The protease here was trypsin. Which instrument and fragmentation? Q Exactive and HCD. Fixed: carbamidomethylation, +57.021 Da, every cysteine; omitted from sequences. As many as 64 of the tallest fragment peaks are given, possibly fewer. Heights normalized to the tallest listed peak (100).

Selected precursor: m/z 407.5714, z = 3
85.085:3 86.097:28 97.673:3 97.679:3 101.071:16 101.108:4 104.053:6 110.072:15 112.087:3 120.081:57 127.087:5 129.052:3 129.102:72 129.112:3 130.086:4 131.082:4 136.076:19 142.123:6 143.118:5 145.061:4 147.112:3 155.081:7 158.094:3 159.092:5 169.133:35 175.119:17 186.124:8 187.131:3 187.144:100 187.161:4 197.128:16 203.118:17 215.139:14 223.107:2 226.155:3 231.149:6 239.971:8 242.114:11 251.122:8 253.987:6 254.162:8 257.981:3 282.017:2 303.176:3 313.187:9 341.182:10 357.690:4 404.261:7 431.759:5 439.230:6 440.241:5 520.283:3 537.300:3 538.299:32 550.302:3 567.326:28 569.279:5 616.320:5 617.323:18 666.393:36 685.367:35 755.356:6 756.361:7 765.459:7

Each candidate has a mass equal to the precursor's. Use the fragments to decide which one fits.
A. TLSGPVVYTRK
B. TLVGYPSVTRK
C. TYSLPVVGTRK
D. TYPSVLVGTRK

A: TLSGPVVYTRK. b and y ions matched: 7 for A, 3 for B, 3 for C and 3 for D.

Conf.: very strong
Assignments:
| m/z | ion |
|---|---|
| 86.10 | imm(L/I) |
| 101.11 | imm(K) |
| 112.09 | imm(R-NH3) |
| 129.10 | y1-H2O |
| 129.11 | imm(R) |
| 130.09 | y1-NH3 |
| 136.08 | imm(Y) |
| 147.11 | y1 |
| 187.14 | a2 |
| 197.13 | b2-H2O |
| 215.14 | b2 |
| 242.11 | internal SGP |
| 341.18 | b4-H2O |
| 404.26 | y3 |
| 431.76 | y7²⁺ |
| 520.28 | internal VYTR |
| 537.30 | b6-H2O |
| 550.30 | y4-NH3 |
| 567.33 | y4 |
| 666.39 | y5 |
| 765.46 | y6 |